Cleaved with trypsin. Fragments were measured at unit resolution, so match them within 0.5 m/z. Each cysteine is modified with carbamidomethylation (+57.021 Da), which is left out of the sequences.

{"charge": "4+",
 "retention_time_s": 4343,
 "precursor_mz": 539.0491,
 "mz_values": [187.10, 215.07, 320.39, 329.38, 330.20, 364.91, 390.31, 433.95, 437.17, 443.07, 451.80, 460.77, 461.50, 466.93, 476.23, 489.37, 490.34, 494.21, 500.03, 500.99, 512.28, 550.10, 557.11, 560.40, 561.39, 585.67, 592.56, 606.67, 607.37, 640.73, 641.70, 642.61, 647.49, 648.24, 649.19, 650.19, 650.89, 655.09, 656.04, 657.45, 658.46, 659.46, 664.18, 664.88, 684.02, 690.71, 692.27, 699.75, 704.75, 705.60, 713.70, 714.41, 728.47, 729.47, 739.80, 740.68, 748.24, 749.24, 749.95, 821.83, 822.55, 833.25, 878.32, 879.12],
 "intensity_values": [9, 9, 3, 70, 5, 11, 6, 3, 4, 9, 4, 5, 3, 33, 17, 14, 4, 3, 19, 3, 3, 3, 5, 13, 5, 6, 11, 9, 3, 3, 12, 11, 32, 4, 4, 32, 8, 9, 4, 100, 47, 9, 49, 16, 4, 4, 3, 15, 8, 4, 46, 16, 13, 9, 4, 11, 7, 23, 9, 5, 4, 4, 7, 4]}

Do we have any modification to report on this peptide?
The answer is no.

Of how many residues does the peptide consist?
20 amino acid residues.

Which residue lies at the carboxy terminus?
That is lysine (K).

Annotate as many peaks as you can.
390.31: y4
489.37: y5 +V
560.40: y6 +A
657.45: y7 +P
329.38: y7(2+)
728.47: y8 +A
364.91: y8(2+)
647.49: y18(3+)
215.07: b2 +TL
664.18: b11(2+)
713.70: b12(2+) +V
749.24: b13(2+) +A
655.09: b11-H2O(2+)
187.10: a2
490.34: y5+i
561.39: y6+i
658.46: y7+i

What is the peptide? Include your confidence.
TLLALFTDHQWVAPAVATAK
Estimated probability: 99%

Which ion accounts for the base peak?
m/z: 657.45 | Ion: y7 | Description: the last 7 residues (PAVATAK), charge 1+

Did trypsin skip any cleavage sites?
No, none.

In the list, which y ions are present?
y4, y5, y6, y7, y8 and y18.

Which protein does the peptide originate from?
Neuroligin-2 (Nlgn2, Q69ZK9, Mus musculus), residues 450 to 469; it is shared, with other genes numbering 1.